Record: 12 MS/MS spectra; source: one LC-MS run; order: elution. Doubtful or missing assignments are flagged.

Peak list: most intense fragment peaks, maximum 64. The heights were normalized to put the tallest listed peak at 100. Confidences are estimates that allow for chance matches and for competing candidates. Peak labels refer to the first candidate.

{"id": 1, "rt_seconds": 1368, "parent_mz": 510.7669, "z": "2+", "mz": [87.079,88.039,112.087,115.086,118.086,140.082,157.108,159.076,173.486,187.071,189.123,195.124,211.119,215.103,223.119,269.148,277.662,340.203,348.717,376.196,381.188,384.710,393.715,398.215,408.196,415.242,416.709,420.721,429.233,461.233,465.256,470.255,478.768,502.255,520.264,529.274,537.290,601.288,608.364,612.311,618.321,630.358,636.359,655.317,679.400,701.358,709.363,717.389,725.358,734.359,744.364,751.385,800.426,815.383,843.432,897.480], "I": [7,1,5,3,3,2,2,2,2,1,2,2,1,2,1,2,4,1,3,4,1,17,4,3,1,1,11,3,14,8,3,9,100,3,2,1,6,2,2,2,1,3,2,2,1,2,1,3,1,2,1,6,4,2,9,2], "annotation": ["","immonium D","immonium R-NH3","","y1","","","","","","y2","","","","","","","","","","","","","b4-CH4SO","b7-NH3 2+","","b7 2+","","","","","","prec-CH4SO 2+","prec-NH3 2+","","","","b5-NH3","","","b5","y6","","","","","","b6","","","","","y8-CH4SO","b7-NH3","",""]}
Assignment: RM(ox)SARVDAV (high); or RM(ox)ASRVDAV (very low)
The evidence is split between these peptides.
Error: +1.0 ppm | Protein: Charged multivesicular body protein 1b (CHMP1B, Q7LBR1) | Measured neutral mass: 1019.519 Da

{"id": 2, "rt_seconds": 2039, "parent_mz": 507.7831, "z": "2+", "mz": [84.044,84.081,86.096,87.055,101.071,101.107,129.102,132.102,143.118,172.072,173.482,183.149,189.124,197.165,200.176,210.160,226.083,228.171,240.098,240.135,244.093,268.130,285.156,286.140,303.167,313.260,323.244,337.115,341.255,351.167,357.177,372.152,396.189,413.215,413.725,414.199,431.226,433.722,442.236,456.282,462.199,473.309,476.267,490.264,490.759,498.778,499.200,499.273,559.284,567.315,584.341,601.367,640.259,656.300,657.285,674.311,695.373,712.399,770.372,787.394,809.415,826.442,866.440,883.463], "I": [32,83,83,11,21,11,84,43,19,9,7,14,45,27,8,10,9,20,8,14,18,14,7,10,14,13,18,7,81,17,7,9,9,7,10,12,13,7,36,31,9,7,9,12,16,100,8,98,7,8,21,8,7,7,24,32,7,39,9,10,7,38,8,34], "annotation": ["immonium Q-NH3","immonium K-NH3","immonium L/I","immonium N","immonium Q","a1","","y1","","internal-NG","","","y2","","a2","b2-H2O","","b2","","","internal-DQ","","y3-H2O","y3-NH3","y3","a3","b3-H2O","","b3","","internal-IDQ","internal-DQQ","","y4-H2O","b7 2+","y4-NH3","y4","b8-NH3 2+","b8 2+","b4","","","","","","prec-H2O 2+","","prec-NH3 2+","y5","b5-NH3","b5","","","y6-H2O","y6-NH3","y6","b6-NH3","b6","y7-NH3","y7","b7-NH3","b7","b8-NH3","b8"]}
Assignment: KVIDQQNGL (very high)
Error: +1.1 ppm | Protein: Replication protein A 70 kDa DNA-binding subunit (RPA1, P27694) | Measured neutral mass: 1013.552 Da

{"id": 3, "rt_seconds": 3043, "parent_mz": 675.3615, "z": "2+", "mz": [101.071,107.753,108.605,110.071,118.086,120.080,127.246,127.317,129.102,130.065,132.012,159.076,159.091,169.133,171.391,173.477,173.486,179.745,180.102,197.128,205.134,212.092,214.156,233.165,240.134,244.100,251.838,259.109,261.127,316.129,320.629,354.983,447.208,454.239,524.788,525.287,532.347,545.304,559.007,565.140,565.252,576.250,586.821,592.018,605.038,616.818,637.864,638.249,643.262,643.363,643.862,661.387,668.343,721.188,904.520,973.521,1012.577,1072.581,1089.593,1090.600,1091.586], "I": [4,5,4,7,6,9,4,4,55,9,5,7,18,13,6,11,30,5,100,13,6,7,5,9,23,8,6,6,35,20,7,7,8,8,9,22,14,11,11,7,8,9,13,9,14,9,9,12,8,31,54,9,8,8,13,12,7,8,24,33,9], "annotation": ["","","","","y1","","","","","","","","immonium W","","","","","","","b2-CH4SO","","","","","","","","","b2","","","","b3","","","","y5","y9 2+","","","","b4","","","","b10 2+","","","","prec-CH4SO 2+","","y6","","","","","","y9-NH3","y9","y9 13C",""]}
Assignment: LM(ox)WELEKKSAV (very high)
Error: +1.8 ppm | Protein: Eukaryotic translation initiation factor 3 subunit H (EIF3H, O15372) | Measured neutral mass: 1348.708 Da

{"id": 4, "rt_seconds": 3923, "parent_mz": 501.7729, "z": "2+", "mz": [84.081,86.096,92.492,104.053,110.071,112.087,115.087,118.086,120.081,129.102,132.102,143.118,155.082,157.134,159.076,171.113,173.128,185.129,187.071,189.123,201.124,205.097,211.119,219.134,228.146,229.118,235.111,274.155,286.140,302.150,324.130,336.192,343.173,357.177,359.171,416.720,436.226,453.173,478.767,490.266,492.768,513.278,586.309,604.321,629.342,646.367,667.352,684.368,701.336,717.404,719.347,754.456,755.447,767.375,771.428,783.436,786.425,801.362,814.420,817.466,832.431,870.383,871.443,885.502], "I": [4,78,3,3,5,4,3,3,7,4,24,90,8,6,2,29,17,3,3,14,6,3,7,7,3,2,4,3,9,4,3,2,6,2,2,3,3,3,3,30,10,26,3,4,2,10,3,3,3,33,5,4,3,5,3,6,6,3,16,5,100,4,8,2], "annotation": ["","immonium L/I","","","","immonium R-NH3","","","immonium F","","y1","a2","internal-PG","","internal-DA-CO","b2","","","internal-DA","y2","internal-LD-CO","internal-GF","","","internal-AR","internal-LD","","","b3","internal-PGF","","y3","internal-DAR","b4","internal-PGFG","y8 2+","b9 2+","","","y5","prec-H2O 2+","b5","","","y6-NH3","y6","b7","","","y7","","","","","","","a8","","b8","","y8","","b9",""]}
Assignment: GLDARPGFGL (very high)
Error: +1.8 ppm | Protein: Zinc finger and BTB domain-containing protein 39 (ZBTB39, O15060) | Measured neutral mass: 1001.531 Da

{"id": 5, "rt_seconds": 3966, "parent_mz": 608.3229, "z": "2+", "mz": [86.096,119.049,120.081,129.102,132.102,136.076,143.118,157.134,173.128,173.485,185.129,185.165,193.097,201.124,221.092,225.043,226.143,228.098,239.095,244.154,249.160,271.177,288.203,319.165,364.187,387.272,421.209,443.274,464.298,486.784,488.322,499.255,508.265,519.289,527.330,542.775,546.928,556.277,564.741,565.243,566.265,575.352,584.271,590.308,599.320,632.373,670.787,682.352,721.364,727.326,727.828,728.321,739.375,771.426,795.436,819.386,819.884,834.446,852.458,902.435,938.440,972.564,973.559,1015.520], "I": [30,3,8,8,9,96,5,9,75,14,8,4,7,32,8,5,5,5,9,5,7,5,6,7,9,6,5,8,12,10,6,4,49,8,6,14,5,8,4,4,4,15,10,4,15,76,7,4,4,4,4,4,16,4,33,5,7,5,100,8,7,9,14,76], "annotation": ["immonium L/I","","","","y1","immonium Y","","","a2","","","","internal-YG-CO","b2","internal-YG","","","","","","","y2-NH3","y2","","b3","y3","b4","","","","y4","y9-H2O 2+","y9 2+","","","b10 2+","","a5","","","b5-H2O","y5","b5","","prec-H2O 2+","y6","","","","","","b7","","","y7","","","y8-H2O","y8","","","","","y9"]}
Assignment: SLYGYGSTVRL (very high)
Error: +1.4 ppm | Protein: Mesoderm induction early response protein 1 (MIER1, Q8N108) | Measured neutral mass: 1214.631 Da

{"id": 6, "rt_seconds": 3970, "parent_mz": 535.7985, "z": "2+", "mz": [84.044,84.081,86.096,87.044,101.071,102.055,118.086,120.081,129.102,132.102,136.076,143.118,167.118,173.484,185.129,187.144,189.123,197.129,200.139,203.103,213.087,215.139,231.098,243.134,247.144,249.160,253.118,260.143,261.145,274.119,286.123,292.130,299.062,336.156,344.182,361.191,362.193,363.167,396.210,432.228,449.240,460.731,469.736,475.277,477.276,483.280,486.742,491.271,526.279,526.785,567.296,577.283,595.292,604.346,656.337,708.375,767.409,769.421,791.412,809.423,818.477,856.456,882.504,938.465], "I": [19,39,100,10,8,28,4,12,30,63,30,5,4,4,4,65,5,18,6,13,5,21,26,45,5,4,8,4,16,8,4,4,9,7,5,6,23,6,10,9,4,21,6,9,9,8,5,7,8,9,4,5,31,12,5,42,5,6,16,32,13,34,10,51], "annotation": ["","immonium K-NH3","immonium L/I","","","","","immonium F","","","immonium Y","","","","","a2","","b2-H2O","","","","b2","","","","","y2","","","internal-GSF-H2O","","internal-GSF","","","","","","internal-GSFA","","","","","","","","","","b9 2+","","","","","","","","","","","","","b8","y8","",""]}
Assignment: TLGSFAKIYA (high)
Error: +1.5 ppm | Protein: 116 kDa U5 small nuclear ribonucleoprotein component (EFTUD2, Q15029) | Measured neutral mass: 1069.582 Da
Probable second peptide in the scan: KMTAYITEL (2+, m/z 535.28): 132.102 [y1]; 260.143 [b2]; 261.145 [y2]; 361.191 [b3]; 362.193 [y3]; 432.228 [b4]; 475.277 [y4]; 595.292 [b5]; 708.375 [b6]; 809.423 [b7]; 938.465 [b8]

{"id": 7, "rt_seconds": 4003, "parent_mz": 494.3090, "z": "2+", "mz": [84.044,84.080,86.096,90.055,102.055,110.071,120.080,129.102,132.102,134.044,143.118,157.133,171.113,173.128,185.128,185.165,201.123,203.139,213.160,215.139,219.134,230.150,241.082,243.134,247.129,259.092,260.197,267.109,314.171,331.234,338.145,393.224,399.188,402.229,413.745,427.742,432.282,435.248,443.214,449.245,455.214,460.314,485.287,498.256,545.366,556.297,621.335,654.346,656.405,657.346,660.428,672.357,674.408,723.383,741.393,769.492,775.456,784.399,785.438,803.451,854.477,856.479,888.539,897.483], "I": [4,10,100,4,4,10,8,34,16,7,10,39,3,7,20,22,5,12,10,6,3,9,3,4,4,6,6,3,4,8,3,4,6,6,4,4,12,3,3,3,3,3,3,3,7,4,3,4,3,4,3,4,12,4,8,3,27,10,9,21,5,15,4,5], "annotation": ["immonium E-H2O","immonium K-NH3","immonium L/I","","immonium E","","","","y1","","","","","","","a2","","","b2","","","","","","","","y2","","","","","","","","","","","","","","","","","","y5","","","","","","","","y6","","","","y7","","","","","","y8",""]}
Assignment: VITEATIKI (moderate); or VIDSLTVKI (very low)
The evidence is split between these peptides.
Measured neutral mass: 986.603 Da
Probable second peptide in the scan: ALEELTKAL (2+, m/z 494.29): 185.128 [b2]; 203.139 [y2]; 314.171 [b3]; 331.234 [y3]; 432.282 [y4]; 443.214 [b4]; 556.297 [b5]; 657.346 [b6]; 785.438 [b7]; 803.451 [y7]; 856.479 [b8]

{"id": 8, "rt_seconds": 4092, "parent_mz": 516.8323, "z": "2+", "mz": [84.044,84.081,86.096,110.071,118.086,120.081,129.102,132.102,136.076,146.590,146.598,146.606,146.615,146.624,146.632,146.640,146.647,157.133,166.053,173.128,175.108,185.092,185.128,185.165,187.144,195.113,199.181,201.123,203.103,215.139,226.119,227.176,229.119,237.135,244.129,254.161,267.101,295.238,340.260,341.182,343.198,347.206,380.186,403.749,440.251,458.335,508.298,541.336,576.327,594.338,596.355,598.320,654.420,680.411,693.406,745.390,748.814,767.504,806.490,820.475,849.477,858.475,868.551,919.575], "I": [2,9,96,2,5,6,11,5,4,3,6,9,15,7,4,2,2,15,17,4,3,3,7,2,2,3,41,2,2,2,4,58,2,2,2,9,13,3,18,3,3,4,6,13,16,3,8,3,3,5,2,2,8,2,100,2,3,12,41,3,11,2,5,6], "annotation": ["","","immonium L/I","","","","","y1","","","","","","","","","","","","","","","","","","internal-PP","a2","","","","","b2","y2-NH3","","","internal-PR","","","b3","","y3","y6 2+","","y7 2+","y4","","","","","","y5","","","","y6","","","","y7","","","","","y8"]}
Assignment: LLLPRPPNL (low); or LLLRPPPNL (very low); or LIINYKRL (very low); or LLLVYKQR (very low)
Measured neutral mass: 1031.650 Da

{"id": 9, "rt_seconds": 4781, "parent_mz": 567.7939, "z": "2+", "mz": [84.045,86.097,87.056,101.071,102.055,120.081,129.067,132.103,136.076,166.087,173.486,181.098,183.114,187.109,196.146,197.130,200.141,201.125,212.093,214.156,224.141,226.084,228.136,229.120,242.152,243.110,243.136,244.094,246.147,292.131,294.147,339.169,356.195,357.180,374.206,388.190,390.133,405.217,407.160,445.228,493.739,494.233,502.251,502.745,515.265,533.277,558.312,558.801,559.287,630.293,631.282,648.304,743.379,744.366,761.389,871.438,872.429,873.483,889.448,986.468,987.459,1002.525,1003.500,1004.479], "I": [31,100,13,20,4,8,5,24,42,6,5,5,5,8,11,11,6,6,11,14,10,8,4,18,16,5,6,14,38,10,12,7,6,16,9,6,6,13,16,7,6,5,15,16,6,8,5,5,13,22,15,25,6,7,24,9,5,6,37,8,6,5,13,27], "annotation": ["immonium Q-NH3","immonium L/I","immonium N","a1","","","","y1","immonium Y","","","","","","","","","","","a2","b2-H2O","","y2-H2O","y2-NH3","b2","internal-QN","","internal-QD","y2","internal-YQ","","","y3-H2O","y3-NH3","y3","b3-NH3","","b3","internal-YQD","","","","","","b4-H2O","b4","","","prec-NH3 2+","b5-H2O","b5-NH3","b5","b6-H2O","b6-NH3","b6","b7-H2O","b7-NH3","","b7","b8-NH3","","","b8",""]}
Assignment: QLYQDLQNL (very high)
Error: +1.4 ppm | Protein: Rho guanine nucleotide exchange factor 10 (ARHGEF10, O15013) | Measured neutral mass: 1133.573 Da

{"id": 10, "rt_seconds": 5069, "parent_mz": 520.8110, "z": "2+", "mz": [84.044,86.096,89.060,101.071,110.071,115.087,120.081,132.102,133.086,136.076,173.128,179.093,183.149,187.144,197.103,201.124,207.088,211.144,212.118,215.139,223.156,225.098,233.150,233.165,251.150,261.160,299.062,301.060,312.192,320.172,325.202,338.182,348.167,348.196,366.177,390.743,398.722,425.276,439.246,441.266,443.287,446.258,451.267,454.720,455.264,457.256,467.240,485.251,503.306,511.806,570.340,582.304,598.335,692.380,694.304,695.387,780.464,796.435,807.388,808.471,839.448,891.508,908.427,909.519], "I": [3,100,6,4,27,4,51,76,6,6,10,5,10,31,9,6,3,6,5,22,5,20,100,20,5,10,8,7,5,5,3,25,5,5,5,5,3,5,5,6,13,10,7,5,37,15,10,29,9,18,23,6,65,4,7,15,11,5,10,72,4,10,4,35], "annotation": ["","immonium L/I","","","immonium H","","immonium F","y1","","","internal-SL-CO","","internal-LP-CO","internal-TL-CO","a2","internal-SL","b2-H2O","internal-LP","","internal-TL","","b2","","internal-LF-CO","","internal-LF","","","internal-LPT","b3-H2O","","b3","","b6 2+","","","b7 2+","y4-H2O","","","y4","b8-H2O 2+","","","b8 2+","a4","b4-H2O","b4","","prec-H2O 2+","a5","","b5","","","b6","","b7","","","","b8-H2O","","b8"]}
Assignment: HSLFLPTLL (high); or FLSHIPITL (very low)
The evidence is split between these peptides.
Error: +0.8 ppm | Measured neutral mass: 1039.607 Da

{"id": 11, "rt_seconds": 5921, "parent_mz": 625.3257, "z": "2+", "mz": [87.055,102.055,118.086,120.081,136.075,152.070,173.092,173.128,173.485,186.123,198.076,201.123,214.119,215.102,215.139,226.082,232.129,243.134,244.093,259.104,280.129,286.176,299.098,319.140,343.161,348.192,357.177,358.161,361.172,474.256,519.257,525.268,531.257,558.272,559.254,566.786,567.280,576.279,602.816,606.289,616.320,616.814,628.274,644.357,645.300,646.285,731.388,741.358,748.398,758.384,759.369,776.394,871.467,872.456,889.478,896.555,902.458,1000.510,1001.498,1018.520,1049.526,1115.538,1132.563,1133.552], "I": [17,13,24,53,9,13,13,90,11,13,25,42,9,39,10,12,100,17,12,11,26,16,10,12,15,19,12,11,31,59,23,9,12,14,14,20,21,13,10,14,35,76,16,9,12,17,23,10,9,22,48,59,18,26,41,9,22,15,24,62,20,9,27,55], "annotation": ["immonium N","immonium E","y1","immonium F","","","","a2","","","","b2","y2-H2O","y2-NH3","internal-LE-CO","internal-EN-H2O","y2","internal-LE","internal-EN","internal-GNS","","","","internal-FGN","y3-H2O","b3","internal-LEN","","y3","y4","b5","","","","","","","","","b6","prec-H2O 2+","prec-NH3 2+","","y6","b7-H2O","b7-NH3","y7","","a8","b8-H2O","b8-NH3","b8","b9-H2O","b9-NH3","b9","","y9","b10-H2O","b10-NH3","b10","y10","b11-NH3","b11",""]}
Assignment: SLFGNSGILENV (very high)
Error: +1.5 ppm | Protein: Centrosomal protein of 192 kDa (CEP192, Q8TEP8) | Measured neutral mass: 1248.637 Da

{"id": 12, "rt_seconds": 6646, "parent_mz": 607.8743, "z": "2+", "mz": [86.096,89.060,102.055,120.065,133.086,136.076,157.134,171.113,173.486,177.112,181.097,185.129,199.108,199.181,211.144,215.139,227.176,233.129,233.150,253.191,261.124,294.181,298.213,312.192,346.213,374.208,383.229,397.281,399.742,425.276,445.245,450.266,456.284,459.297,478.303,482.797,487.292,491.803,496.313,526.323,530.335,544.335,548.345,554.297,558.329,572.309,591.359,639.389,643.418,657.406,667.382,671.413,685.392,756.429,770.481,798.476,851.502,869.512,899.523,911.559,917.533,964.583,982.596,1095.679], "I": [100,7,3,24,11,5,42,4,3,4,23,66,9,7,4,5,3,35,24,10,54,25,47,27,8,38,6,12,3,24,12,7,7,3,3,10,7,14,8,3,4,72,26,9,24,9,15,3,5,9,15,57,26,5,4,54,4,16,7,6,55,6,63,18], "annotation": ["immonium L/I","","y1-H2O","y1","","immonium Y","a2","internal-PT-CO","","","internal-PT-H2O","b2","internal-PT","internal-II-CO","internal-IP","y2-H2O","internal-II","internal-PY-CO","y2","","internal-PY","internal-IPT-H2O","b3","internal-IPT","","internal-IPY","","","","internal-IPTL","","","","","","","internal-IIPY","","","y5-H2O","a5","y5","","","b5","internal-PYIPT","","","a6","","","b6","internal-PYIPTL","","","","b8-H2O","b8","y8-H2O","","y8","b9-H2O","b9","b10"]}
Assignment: AIIPYIPTLIT (very high)
Error: +1.5 ppm | Protein: Exportin-2 (CSE1L, P55060) | Measured neutral mass: 1213.734 Da

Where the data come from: Sample: Homo sapiens. Sample details: run type: fraction series; strain: SK-N-MC expressing HLA-A*02:01; material: cells; health: Ewing sarcoma; treatment: interferon gamma; dose: 100 IU/mL; time: 24 h; extract: HLA class I peptides (bb7.2 immunoprecipitation); fraction: 2. Which protease was used? None; the peptides were measured undigested. Instrument = Orbitrap Fusion; fragmentation = HCD.